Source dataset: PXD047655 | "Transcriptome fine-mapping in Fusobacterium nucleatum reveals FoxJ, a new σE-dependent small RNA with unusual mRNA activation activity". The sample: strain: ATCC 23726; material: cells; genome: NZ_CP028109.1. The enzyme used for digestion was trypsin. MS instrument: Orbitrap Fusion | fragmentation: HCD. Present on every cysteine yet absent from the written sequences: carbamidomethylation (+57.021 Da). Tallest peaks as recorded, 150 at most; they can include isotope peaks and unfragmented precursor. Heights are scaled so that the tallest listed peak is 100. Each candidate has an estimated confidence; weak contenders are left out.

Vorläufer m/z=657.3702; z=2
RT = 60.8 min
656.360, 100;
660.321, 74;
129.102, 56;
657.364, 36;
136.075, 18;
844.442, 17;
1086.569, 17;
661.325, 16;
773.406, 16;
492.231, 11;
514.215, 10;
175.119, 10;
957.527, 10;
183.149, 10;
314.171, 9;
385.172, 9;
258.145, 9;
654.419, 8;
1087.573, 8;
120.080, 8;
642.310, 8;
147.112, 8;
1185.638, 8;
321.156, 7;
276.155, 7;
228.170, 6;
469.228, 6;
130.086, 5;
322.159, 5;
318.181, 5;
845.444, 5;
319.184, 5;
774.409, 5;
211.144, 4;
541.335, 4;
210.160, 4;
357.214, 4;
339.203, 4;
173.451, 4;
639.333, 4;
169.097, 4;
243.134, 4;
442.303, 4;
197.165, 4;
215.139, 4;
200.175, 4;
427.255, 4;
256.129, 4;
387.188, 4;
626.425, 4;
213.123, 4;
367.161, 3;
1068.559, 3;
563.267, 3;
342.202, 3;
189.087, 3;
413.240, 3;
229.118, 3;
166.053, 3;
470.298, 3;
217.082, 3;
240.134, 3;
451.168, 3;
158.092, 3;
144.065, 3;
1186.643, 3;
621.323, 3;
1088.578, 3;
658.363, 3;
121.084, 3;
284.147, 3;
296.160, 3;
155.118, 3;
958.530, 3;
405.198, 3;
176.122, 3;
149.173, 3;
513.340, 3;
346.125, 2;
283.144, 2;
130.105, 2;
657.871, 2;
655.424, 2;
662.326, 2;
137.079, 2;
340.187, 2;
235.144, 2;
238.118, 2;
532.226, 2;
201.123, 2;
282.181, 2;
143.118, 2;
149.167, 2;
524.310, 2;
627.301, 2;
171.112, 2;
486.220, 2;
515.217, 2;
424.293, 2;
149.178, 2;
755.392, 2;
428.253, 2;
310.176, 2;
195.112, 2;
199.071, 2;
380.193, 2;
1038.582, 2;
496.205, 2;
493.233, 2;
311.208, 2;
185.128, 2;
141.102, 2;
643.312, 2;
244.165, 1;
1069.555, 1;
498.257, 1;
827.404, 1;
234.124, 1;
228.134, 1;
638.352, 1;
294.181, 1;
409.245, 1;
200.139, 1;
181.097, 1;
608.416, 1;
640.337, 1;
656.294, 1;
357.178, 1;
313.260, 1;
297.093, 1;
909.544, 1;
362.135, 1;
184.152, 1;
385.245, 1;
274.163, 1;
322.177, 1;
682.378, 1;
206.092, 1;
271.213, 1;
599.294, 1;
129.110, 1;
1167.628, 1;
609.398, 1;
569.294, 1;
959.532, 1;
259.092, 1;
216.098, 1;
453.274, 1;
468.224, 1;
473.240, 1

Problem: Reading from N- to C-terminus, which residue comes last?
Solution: K, that is, lysine.

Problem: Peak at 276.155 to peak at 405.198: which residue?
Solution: The gap is 129.043, which matches glutamate (E), residue mass 129.043.

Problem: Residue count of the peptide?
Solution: Number of residues: 12.

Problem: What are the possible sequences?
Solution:
#1 KVELALPASEEK | very high

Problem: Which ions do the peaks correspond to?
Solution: 660.321 [y6], 129.102 [y1-H2O], 844.442 [y8], 1086.569 [y10], 661.325 [y6 isotope], 773.406 [y7], 492.231 [y4], 514.215 [PASEE internal], 957.527 [y9], 314.171 [ELA internal], 385.172 [PASE internal], 258.145 [y2-H2O], 654.419 [b6], 1087.573 [y10 isotope], 642.310 [y6-H2O], 147.112 [y1], 1185.638 [y11], 276.155 [y2], 228.170 [b2], 130.086 [y1-NH3], 845.444 [y8 isotope], 774.409 [y7 isotope], 211.144 [b2-NH3], 541.335 [b5], 210.160 [b2-H2O], 357.214 [b3], 339.203 [b3-H2O], 169.097 [PA internal], 243.134 [EL internal], 442.303 [a4], 215.139 [EL-CO internal], 200.175 [a2], 427.255 [ELAL internal], 256.129 [PAS internal], 387.188 [y3-H2O], 626.425 [a6], 1068.559 [y10-H2O], 563.267 [y5], 342.202 [VEL internal], 189.087 [SE-CO internal], 413.240 [VELA internal], 229.118 [VE internal], 470.298 [b4], 217.082 [SE internal], 1186.643 [y11 isotope], 1088.578 [y10 2nd isotope], 296.160 [ELA-H2O internal], 958.530 [y9 isotope], 405.198 [y3], 513.340 [a5], 346.125 [SEE internal], 130.105 [y1-H2O isotope], 655.424 [b6 isotope], 662.326 [y6 2nd isotope], 340.187 [b3-NH3], 238.118 [PAS-H2O internal], 201.123 [VE-CO internal], 282.181 [ALP internal], 524.310 [b5-NH3], 515.217 [PASEE internal isotope], 755.392 [y7-H2O], 199.071 [SE-H2O internal], 1038.582 [b10], 493.233 [y4 isotope], 185.128 [LA internal], 141.102 [PA-CO internal], 643.312 [y6-H2O isotope], 1069.555 [y10-H2O isotope], 909.544 [b9], 1167.628 [b11], 959.532 [y9 2nd isotope], 259.092 [EE internal], 453.274 [b4-NH3]

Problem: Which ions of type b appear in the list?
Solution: b2, b3, b4, b5, b6, b9, b10 and b11.